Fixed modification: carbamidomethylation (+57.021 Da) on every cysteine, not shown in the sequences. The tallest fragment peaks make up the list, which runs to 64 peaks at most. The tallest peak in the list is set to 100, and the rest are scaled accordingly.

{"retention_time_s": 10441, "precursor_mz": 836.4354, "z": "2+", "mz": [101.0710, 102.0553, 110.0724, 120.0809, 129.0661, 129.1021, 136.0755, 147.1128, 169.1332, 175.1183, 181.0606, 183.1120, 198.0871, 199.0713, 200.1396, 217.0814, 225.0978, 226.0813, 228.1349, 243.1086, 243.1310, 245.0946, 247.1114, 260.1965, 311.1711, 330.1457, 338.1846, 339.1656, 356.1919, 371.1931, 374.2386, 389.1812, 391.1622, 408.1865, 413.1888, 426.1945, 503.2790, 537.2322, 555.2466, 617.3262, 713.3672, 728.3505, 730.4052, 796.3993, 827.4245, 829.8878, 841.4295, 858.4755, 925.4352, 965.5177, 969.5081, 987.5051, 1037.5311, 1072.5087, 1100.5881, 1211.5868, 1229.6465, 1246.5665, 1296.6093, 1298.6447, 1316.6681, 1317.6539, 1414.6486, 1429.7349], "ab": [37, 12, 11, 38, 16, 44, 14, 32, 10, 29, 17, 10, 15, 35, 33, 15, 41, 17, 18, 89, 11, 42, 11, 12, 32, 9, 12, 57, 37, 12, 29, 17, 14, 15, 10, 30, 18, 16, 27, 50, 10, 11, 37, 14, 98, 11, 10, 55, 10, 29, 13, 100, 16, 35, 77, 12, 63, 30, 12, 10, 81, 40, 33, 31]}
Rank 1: QNLSELEQLNENLK, very strong
Mods: none
Formula: C70H118N20O27
Calculated monoisotopic mass: 1670.8475 Da
Error: +5.2 ppm
Backbone bonds with an ion: 12 of 13
Source protein: Thyroid receptor-interacting protein 11 (TRIP11, Q15643)
Order not fixed by the main ion series: Q1-N2
Fragment ions: 101.0710 (a1); 102.0553 (imm(E)); 129.1021 (y1-H2O); 147.1128 (y1); 199.0713 (internal SE-H2O); 200.1396 (internal NL-CO); 217.0814 (internal SE); 225.0978 (b2-H2O); 226.0813 (b2-NH3); 228.1349 (internal NL); 243.1086 (b2); 260.1965 (y2); 338.1846 (b3-H2O); 339.1656 (b3-NH3); 356.1919 (b3); 371.1931 (internal LEQ); 374.2386 (y3); 426.1945 (b4-NH3); 503.2790 (y4); 555.2466 (b5-NH3); 617.3262 (y5); 730.4052 (y6); 796.3993 (b7-H2O); 827.4245 (precursor-H2O^2); 841.4295 (y7-NH3); 858.4755 (y7); 925.4352 (b8-NH3); 969.5081 (y8-H2O); 987.5051 (y8); 1037.5311 (b9-H2O); 1100.5881 (y9); 1229.6465 (y10); 1298.6447 (b11); 1316.6681 (y11); 1429.7349 (y12)

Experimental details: Material from Homo sapiens was analysed. Recorded for this sample: fraction: 02. Digestion protease: trypsin. The experiment used HCD for fragmentation.